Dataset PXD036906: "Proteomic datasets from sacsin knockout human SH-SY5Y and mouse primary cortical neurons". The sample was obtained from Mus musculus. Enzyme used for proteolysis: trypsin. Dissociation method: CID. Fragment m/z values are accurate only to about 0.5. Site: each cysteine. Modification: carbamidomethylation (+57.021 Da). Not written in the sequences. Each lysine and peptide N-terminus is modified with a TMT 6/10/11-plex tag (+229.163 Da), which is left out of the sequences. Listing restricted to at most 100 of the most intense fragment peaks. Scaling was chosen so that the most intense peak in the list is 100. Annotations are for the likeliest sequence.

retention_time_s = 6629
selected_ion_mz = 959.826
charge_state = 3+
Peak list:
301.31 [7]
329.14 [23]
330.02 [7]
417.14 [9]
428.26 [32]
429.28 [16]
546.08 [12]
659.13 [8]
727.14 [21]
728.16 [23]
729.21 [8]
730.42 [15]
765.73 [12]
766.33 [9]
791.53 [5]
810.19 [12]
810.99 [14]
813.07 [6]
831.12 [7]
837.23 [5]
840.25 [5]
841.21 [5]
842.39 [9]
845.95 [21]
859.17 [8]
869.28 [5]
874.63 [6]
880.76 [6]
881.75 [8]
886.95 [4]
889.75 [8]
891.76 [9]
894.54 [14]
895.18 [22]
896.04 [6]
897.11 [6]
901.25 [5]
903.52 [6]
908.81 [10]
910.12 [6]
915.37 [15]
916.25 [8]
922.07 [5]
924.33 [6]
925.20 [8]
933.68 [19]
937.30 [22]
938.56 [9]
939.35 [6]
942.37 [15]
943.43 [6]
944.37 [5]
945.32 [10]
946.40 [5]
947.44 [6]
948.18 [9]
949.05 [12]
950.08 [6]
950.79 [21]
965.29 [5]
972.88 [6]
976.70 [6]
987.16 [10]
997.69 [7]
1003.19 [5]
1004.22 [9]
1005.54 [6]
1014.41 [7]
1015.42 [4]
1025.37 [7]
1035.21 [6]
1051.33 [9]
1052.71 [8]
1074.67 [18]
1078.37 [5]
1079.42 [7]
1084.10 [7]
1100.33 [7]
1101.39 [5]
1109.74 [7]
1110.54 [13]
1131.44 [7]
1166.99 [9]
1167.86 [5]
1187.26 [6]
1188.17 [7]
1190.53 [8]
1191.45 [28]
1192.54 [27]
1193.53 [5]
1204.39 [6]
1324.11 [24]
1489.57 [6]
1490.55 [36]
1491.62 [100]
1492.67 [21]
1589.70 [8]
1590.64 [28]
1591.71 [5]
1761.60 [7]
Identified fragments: {"417.14": "y4", "546.08": "y5", "730.42": "y7", "1131.44": "b9", "845.95": "b16^2", "1074.67": "b20^2", "1110.54": "b21^2", "1166.99": "b22^2", "1324.11": "b25^2", "842.39": "y8-NH3"}
Proposed peptides:
- PSVLGSMMVASTSAAASLQEALENAGR - highly likely
Calculated mass: 2876.4575 Da
Share of listed intensity explained: 12%
Backbone bonds with an ion: 7 of 26
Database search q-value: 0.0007
From protein: Nuclear pore complex protein Nup155 (Nup155, Q99P88)
Protein positions: 2-28
Taxon: Mus musculus
Order taken from the database: P1-V9, A10-A16, S17-E20, N24-A25, G26-R27